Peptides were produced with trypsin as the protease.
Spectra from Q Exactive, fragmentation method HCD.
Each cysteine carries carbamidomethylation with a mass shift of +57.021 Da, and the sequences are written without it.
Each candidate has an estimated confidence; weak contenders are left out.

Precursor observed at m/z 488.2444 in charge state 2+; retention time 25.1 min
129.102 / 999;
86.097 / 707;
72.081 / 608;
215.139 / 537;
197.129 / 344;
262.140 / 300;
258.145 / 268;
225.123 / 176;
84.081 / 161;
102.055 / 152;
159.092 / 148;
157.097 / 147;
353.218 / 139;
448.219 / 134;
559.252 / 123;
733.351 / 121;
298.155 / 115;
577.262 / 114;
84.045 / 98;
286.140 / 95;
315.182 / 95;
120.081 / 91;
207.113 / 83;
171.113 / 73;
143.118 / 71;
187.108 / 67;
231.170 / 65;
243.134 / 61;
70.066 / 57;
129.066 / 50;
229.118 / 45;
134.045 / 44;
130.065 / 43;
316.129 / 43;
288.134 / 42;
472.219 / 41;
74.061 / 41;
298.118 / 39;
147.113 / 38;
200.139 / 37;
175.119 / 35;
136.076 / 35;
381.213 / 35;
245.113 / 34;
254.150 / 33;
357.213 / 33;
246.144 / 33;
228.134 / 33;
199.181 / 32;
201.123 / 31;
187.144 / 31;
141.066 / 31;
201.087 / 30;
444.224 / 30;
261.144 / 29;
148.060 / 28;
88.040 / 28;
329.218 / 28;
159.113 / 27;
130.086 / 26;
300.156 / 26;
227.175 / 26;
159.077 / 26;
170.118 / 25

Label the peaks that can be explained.
y1 134.045, y2 262.140, y3 448.219, y4 577.262, y6 733.351, b2 243.134, b3 300.156, y2-NH3 245.113, y4-H2O 559.252, b2-H2O 225.123, b4-H2O 381.213, a1 102.055, a2 215.139, internal-GV-CO 129.102, internal-LG-CO 143.118, internal-GV 157.097, internal-LG 171.113, internal-VE-CO 201.123, internal-VE 229.118, internal-GVE 286.140, internal-EW-CO 288.134, internal-EW-H2O 298.118, internal-WK 315.182, internal-EW 316.129, internal-EWK 444.224, internal-GVEW 472.219, imm V 72.081, imm E-H2O 84.045, imm K-NH3 84.081, imm L/I 86.097, imm D 88.040, imm W 159.092

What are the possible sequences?
* ELGVEWKD 99%

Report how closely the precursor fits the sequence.
Taking 488.2427 as the calculated m/z, the error equals +3.4 ppm.

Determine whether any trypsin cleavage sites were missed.
1 missed, following K7.

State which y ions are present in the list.
y1, y2, y3, y4 and y6.

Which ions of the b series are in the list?
b2 and b3.